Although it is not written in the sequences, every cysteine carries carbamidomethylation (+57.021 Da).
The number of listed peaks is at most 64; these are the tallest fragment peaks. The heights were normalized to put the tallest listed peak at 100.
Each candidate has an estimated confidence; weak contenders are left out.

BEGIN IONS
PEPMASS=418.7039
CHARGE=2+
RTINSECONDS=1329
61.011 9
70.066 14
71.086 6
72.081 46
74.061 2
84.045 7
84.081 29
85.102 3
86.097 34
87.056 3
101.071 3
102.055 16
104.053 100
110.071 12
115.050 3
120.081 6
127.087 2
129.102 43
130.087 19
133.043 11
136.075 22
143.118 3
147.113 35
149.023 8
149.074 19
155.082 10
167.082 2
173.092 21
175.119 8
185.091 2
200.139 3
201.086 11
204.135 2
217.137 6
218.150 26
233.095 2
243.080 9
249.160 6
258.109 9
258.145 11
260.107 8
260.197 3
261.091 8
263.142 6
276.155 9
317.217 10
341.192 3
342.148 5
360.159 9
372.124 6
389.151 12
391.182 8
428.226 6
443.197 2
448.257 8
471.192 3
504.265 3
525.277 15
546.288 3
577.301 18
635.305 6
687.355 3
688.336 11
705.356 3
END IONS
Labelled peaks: 147.113 (y1), 218.150 (y2), 317.217 (y3), 448.257 (y4), 577.301 (y5), 705.356 (y6), 260.107 (b2), 389.151 (b3), 129.102 (y1-H2O), 130.087 (y1-NH3), 200.139 (y2-H2O), 687.355 (y6-H2O), 688.336 (y6-NH3), 243.080 (b2-NH3), 372.124 (b3-NH3), 233.095 (int(EM-CO)), 258.109 (int(QE)), 261.091 (int(EM)), 342.148 (int(EMV-H2O)), 360.159 (int(EMV)), 72.081 (immonium V), 84.045 (immonium E-H2O), 84.081 (immonium K-NH3), 101.071 (immonium Q), 102.055 (immonium E), 104.053 (immonium M)
Best candidate: MQEMVAK
Match confidence: very strong
Alternative assignments: none
PTMs: none; Monoisotopic mass: 835.3932 Da; Precursor error: +0.1 ppm; Matched intensity: 60%; Taxon: Dreissena polymorpha; Measured neutral mass: 835.393 Da; Stretches of unproven order: none

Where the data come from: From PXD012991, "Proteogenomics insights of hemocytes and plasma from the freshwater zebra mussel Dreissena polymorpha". Species: Dreissena polymorpha. Proteins were digested with trypsin. Instrument: Q Exactive.